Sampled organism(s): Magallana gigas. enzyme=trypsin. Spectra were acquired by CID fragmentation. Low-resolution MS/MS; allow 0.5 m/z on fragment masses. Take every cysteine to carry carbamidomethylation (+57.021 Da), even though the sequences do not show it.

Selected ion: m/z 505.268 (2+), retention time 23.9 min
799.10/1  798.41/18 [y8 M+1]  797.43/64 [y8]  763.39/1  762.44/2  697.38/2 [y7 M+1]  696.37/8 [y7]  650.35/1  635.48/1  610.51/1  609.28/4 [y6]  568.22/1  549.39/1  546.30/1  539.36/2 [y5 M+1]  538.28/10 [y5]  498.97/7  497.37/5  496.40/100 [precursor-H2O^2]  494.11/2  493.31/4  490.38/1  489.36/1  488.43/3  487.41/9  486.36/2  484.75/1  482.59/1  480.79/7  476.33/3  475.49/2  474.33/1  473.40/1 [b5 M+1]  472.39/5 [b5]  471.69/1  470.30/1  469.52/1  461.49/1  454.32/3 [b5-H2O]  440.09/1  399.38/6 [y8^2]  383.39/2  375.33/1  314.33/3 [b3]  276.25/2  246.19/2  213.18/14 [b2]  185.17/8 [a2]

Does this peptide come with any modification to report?
No reportable modification.

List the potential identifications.
IVTSAYNGGK (prob. 0.99)

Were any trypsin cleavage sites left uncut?
It has none.